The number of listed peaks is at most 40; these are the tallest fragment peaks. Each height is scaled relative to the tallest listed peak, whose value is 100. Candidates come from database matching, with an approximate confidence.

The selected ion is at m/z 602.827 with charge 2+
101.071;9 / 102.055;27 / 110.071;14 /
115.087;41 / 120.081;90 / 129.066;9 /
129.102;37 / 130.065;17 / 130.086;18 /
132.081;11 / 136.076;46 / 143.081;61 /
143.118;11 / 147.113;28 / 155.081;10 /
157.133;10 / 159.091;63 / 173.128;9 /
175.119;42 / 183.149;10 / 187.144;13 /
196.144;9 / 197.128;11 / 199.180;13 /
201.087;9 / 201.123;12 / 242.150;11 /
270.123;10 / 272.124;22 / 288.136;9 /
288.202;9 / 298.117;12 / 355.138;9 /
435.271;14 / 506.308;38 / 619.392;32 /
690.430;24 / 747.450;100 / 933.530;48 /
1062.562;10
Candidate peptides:
- AAEWGAIAFIR (very strong, 99%)
PTMs: none; Order taken from the database: none
Ion assignments: 101.071: int(GA-CO), 102.055: immonium E, 115.087: a2, 120.081: immonium F, 129.066: int(GA), 143.081: b2, 159.091: immonium W, 175.119: y1, 201.087: int(AE), 242.150: int(GAI), 272.124: b3, 288.202: y2, 435.271: y3, 506.308: y4, 619.392: y5, 690.430: y6, 747.450: y7, 933.530: y8, 1062.562: y9

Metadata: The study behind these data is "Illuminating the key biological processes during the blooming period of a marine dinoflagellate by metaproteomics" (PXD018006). Sample organism: Prorocentrum donghaiense. Sample conditions: material: cells (field phytoplankton); setting: coastal sea, dinoflagellate bloom area; extract: tryptic peptides, high-pH reversed-phase fraction. Protease: trypsin. Instrument = Q Exactive HF; fragmentation = HCD.